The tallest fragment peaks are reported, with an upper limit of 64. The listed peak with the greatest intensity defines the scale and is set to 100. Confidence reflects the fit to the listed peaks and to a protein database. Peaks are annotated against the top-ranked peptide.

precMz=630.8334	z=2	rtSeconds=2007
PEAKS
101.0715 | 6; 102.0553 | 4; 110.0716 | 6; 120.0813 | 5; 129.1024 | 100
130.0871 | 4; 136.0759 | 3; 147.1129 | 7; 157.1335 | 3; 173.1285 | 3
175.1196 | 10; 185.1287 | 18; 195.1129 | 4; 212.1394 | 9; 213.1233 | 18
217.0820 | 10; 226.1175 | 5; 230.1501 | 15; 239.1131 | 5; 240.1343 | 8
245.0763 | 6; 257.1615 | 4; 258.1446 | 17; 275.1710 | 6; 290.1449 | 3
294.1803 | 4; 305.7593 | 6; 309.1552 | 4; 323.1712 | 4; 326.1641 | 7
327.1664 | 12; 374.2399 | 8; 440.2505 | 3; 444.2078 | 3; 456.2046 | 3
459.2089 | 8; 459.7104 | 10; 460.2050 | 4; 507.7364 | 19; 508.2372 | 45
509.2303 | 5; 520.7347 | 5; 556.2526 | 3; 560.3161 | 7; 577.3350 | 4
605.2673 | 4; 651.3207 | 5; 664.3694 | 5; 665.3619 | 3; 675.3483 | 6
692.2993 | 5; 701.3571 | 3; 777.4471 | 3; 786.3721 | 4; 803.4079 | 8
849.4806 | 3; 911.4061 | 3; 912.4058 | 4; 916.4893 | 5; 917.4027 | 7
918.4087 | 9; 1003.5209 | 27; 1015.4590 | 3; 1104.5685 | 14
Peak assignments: [(147.1129, "y1 +K"), (275.1710, "y2 +Q"), (374.2399, "y3 +V"), (560.3161, "y4 +W"), (675.3483, "y5 +D"), (803.4079, "y6 +Q"), (916.4893, "y7 +I"), (1003.5209, "y8 +S"), (1104.5685, "y9 +T"), (258.1446, "b2 +(cam)-VT"), (130.0871, "y1-NH3"), (257.1615, "y2-H2O"), (786.3721, "y6-NH3"), (240.1343, "b2-H2O"), (327.1664, "b3-H2O"), (440.2505, "b4-H2O"), (129.1024, "a1"), (230.1501, "a2"), (444.2078, "internal SIQD"), (101.0715, "imm Q")]
Match: (cam)-VTSIQDWVQK
Confidence: highly likely
Modifications: carbamidomethylation on the N-terminus
Elemental formula: C56H89N15O18
Theoretical neutral mass: 1259.6510 Da
Precursor mass error: +1.0 ppm
Bond coverage: 9 of 9
From protein: Haptoglobin (HP, P00738)
Location: 392-401
Taxon: Homo sapiens
Neutral mass: 1259.652 Da
Order not shown by the fragments: none

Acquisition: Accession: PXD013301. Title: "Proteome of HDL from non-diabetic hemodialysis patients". Species sampled: Homo sapiens. The study characterises the protein composition of HDL particles isolated from plasma of non-diabetic hemodialysis patients and compares it with HDL from healthy potential kidney donors. Label-free quantification identifies HDL proteins that are more or less abundant in hemodialysis patients. Recorded for this sample: material: HDL from plasma; clinical group: healthy control (potential kidney donor). Protease for the digest: trypsin. Mass spectrometer used: Q Exactive.